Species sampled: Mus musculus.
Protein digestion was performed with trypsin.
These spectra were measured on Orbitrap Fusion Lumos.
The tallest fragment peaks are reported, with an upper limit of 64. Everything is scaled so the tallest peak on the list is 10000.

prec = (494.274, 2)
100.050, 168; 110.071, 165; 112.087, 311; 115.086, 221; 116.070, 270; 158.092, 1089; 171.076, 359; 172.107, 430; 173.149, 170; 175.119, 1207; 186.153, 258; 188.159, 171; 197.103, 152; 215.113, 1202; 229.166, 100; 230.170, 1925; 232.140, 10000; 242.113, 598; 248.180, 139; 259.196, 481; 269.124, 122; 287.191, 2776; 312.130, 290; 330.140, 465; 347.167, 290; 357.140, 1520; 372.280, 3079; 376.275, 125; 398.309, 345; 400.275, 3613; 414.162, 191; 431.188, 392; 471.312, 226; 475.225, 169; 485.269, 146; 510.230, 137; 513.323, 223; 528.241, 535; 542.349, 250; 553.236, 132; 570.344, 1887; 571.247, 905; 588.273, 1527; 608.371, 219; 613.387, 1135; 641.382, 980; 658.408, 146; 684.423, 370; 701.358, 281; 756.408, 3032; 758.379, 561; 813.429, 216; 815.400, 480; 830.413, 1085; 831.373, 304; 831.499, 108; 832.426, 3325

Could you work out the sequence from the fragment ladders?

The precursor is at m/z 494.274, its charge is 2+, and its neutral mass is 986.533 Da.

y ladder, starting at 19.018 for water plus a proton, read from the C-terminus:
y1 175.119: +156.101 = R
y2 232.140: +57.021 = G
y3 347.167: +115.027 = D
y? 475.225: +128.058 = a mass that would fit Q, or A + G
y? 588.273: +113.048 = P(+15.99)
y? 701.358: +113.085 = L/I
Step from the last y ion to MH+: 286.18 = G with the terminal +229.16

Here is the b series, read from the N-terminus and starting from a proton (1.007):
b1 287.191: +286.184 = G with the terminal +229.16
b2 400.275: +113.084 = L/I
b3 513.323: +113.048 = P(+15.99)
b4 570.344: +57.021 = G
b5 641.382: +71.038 = A
b6 756.408: +115.026 = D
b7 813.429: +57.021 = G
MH+ less water exceeds the last b ion by 156.10, corresponding to R

This spectrum was matched to (+229.16)-GLP(+15.99)GADGR, which has a computed mass of 986.535 Da. Telling L from I takes more than these masses.

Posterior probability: 90%
Explained peaks: 175.119 = y1, 232.140 = y2, 347.167 = y3, 475.225 = y5, 588.273 = y6, 701.358 = y7, 287.191 = b1, 400.275 = b2, 513.323 = b3, 570.344 = b4, 641.382 = b5, 756.408 = b6, 813.429 = b7, 158.092 = y1-NH3, 215.113 = y2-NH3, 330.140 = y3-NH3, 571.247 = y6-NH3, 259.196 = a1, 372.280 = a2, 542.349 = a4, 613.387 = a5, 485.269 = parent-H2O²⁺, 171.076 = P(+15.99)G internal, 242.113 = P(+15.99)GA internal, 357.140 = P(+15.99)GAD internal, 414.162 = P(+15.99)GADG internal, 112.087 = Imm-R-NH3, 230.170 = cleaved tag